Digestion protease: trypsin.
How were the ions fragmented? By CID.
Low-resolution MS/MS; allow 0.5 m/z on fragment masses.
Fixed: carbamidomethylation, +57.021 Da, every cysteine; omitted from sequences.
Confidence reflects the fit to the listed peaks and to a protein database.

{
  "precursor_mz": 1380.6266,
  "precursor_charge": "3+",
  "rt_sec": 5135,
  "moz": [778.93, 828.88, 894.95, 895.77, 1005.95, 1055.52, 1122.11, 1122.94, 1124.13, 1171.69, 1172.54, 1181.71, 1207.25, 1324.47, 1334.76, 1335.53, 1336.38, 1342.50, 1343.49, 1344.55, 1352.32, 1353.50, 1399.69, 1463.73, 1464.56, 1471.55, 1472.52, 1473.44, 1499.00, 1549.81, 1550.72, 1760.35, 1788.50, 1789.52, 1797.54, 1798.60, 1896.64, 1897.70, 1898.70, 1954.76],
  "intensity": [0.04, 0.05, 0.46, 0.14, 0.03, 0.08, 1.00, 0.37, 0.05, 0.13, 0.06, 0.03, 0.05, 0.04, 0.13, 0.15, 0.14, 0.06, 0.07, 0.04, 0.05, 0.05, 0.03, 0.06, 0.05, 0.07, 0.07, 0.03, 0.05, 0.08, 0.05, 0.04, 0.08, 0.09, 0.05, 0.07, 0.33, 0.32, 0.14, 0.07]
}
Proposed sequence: LGLGIDEDEVTAEEPSAAVPDEIPPLEGDEDASRMEEVD with an M+1 precursor 0.40
Precursor neutral mass: 4138.858 Da (M+1 peak)
Matched peaks: y16²⁺ = 894.95, y20²⁺ = 1122.11, y21²⁺ = 1171.69, b13-H2O = 1324.47, y25²⁺ = 1334.76, b13 = 1342.50, y12 = 1352.32, y27²⁺ = 1463.73, b14 = 1471.55, b14 13C = 1472.52, y28²⁺ = 1499.00, y29²⁺ = 1549.81, y16 = 1788.50, y16 13C = 1789.52, b18 = 1797.54, b18 13C = 1798.60, b19 = 1896.64, b19 13C = 1897.70